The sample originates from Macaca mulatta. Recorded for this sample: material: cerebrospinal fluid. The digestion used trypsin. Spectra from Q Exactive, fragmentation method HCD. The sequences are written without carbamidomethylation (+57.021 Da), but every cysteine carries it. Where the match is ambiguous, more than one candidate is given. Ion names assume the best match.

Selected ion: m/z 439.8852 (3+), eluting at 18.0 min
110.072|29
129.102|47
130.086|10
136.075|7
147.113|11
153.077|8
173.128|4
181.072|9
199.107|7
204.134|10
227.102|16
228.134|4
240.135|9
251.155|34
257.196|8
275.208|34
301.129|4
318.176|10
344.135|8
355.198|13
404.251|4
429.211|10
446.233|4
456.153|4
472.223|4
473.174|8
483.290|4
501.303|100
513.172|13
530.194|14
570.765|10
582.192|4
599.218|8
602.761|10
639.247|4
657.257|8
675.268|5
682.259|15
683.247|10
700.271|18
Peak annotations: 147.11: y1 +K, 275.21: y2 +K, 404.25: y3 +E, 501.30: y4 +P, 251.16: y4^2, 181.07: b1 +(carb)-H, 344.14: b2 +Y, 473.17: b3 +E, 530.19: b4 +G, 129.10: y1-H2O, 130.09: y1-NH3, 257.20: y2-H2O, 483.29: y4-H2O, 599.22: b5-H2O, 700.27: b6-H2O, 153.08: a1, 199.11: int PE-CO, 227.10: int PE, 355.20: int PEK, 110.07: immonium H, 136.08: immonium Y
Likeliest peptide: (carb)-HYEGSTVPEKK
ID confidence: very likely
PTMs: carbamylation on the N-terminus
Elemental formula: C57H88N16O20
Calculated mass: 1316.6361 Da
Mass error: -1.7 ppm
Cleavages seen: 8 of 10
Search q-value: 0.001
Neutral mass: 1316.634 Da